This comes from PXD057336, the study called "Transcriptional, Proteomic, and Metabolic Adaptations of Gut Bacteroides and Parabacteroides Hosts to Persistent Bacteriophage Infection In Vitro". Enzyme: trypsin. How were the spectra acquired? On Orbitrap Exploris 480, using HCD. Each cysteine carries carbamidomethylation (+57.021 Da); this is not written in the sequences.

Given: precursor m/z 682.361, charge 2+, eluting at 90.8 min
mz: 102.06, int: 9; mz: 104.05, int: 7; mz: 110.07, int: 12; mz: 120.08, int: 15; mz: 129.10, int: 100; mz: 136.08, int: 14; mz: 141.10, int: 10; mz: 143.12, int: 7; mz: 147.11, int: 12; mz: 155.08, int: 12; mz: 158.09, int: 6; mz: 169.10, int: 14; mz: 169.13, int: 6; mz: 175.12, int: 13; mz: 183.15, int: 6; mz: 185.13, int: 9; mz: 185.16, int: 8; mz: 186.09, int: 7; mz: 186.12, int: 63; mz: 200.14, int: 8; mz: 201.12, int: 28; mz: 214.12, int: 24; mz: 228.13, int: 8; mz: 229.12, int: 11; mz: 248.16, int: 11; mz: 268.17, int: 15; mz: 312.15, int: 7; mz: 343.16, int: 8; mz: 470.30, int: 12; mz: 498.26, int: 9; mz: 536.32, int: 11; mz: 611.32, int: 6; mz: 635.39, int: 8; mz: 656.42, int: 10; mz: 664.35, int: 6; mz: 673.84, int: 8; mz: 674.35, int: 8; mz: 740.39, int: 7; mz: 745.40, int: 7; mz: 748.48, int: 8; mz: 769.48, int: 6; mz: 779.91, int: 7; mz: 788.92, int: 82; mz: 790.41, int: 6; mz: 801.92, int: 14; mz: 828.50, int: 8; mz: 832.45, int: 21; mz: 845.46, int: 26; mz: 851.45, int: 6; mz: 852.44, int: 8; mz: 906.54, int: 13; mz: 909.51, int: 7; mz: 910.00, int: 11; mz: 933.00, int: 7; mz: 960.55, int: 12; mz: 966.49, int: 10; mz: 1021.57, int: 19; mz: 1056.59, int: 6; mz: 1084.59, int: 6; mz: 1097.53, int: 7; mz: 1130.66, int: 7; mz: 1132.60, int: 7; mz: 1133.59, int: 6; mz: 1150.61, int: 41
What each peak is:
ion	m/z
imm. E	102.06
imm. F	120.08
y1-NH3+	158.09
y1+	175.12
a2+	186.12
b2+	214.12
b3+	343.16
y4+	536.32
y5+	635.39
y6+	748.48
y8+	906.54
y9+	1021.57
y10-H2O+	1132.60
y10-NH3+	1133.59
y10+	1150.61
Rank 1: NVEDGTLVTLFR, firm
Mods: none
Elemental formula: C60H98N16O20
Calculated monoisotopic mass: 1362.7143 Da
Matched intensity: 28%
Bond coverage: 7 of 11
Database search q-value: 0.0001
Neutral mass: 1362.707 Da
Order taken from the database: N1-V2, G5-T6, T9-F11